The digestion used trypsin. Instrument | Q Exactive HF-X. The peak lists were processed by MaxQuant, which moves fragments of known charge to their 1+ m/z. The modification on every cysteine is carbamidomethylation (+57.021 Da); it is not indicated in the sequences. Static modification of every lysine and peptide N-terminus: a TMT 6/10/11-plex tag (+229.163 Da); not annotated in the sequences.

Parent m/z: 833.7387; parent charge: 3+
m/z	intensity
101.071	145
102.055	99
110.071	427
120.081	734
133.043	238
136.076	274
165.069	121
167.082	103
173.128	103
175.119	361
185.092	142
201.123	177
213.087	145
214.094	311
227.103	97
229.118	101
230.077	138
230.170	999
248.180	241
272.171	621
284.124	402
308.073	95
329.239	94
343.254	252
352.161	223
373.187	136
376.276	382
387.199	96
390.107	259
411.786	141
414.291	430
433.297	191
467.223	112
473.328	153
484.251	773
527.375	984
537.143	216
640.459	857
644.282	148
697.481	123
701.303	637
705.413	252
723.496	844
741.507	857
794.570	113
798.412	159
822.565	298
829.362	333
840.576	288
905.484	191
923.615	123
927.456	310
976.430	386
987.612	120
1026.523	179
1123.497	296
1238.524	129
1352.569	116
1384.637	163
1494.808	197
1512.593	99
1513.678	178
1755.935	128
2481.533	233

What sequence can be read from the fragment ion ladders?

The precursor's neutral mass is 2498.194 Da, given m/z 833.7387 and charge 3+.

Take water plus a proton (19.018) as the start and read the y series from the C-terminus:
y2 272.171: +253.153 = a gap consistent with P + R
y3 387.199: +115.028 = D
y4 484.251: +97.052 = P
y5 644.282: +160.031 = C(+57.02)
y6 701.303: +57.021 = G
y7 829.362: +128.059 = Q
y8 976.430: +147.068 = F
y9 1123.497: +147.067 = F
y10 1238.524: +115.027 = D
y11 1352.569: +114.045 = N
y12 1512.593: +160.024 = C(+57.02)
Remaining mass between the last y ion and MH+: 986.61 = a gap, left open

b ladder from the N-terminus, baseline proton = 1.007:
b1 343.254: +342.247 = L/I with the terminal +229.16
b2 414.291: +71.037 = A
b3 527.375: +113.084 = L/I
b4 640.459: +113.084 = L/I
b5 741.507: +101.048 = T
b6 840.576: +99.069 = V
b7 987.612: +147.036 = M(+15.99)

Sequence with mass gaps: LALLTVM(+15.99)CNDFFQGCPD<gap 253.153>. Mass does not tell L from I, so L stands for either.

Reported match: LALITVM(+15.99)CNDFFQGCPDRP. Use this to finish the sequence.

RP accounts for the 253.153 gap (calc. 253.154).
Whole peptide: calculated 2498.196 Da, measured 2498.194.

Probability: 0.99
Fragment matches: 101.071 -> immonium Q, 120.081 -> immonium F, 133.043 -> immonium C(cam), 173.128 -> internal TV-CO, 185.092 -> internal PD-CO, 201.123 -> internal TV, 213.087 -> internal PD, 230.077 -> internal ND, 230.170 -> whole tag, 272.171 -> y(2), 308.073 -> internal M(+15.99)C, 343.254 -> b(1), 387.199 -> y(3), 390.107 -> internal CND, 414.291 -> b(2), 467.223 -> y(4)-NH3, 484.251 -> y(4), 527.375 -> b(3), 537.143 -> internal M(+15.99)CND, 640.459 -> b(4), 644.282 -> y(5), 701.303 -> y(6), 723.496 -> b(5)-H2O, 741.507 -> b(5), 822.565 -> b(6)-H2O, 829.362 -> y(7), 840.576 -> b(6), 923.615 -> b(7)-CH4SO, 976.430 -> y(8), 987.612 -> b(7), 1123.497 -> y(9), 1238.524 -> y(10), 1352.569 -> y(11), 1512.593 -> y(12)